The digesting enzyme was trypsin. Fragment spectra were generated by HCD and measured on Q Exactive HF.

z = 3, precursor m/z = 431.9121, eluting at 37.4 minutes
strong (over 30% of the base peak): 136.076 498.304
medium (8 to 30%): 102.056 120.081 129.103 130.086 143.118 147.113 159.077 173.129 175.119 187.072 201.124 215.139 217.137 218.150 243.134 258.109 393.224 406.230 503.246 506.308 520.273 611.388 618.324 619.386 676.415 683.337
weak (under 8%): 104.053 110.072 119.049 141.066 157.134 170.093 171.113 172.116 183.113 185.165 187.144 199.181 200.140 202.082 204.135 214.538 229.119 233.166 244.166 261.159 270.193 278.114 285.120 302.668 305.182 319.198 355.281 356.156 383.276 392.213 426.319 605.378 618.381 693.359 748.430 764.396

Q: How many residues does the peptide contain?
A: 11 residues in total.

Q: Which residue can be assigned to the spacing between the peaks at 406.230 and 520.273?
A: The gap equals 114.043 and corresponds to asparagine (N), which has a residue mass of 114.043.

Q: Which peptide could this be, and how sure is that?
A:
- RLIDIYNSTAK, probability 0.99

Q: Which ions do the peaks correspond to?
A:
- y1-H2O, 129.103
- y1-NH3, 130.086
- imm(Y), 136.076
- y1, 147.113
- y2-H2O, 200.140
- y2-NH3, 201.124
- int. NS, 202.082
- y2, 218.150
- int. ID, 229.119
- b2, 270.193
- int. YN, 278.114
- y3, 319.198
- a3, 355.281
- b3, 383.276
- y4, 406.230
- b4, 498.304
- y5-NH3, 503.246
- y5, 520.273
- b5, 611.388
- y6, 683.337

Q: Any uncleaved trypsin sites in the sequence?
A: 1 (after R1).